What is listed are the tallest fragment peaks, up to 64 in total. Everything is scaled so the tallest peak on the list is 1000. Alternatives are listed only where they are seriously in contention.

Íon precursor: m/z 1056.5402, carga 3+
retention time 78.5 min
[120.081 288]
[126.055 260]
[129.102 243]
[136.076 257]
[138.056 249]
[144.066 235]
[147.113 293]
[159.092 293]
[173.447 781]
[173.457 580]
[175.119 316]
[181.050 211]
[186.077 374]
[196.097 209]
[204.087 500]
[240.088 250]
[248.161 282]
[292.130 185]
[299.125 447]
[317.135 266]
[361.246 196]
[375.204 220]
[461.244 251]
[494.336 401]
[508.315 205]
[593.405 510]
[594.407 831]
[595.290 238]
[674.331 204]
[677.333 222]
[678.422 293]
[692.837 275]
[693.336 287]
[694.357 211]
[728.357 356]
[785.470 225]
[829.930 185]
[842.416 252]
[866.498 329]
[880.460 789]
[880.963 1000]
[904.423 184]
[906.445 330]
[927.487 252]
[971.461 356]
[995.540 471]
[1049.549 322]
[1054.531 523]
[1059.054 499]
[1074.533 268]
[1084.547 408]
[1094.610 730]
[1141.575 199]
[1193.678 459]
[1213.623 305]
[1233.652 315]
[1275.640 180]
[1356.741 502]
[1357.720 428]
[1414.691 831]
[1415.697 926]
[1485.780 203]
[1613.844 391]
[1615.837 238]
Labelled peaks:
- 120.081: Imm-F
- 129.102: y(1)-H2O
- 136.076: Imm-Y
- 147.113: y(1)
- 159.092: Imm-W
- 248.161: y(2)
- 361.246: y(3)
- 508.315: y(4)
- 674.331: b(6)
- 678.422: y(6)
- 692.837: b(13)(2+)
- 693.336: b(13)(2+) M+1
- 728.357: b(14)(2+)
- 842.416: b(8)
- 866.498: y(8)
- 906.445: b(18)(2+)
- 971.461: b(9)
- 995.540: y(9)
- 1084.547: b(10)
- 1094.610: y(10)
- 1141.575: b(11)
- 1193.678: y(11)
- 1356.741: y(12)
- 1485.780: y(13)
- 1613.844: y(15)
First choice: VTAC[Carbamidomethyl]KNPAEIGWGAVGAEYVVESTGLFLTK
Probability correct: 0.99
Also possible: none found
PTMs: carbamidomethylation on C4; Monoisotopic mass: 3166.6009 Da; Precursor error: -0.7 ppm; Intensity explained: 35%; Bond coverage: 19 of 29

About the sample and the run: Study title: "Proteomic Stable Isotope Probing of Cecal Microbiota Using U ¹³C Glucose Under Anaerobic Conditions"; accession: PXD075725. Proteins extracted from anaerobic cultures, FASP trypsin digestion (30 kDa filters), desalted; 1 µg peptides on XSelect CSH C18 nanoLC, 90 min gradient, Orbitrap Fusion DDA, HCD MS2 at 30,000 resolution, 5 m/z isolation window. Conditions of this sample: organism: mouse cecal microbiota; treatment: 100% U-13C glucose labelling; medium: deoxygenated M9 medium with 0.3 g/L sodium thioglycolate; setting: anaerobic incubation. enzyme=trypsin. The instrument was Orbitrap Fusion Lumos, and the fragmentation method was HCD.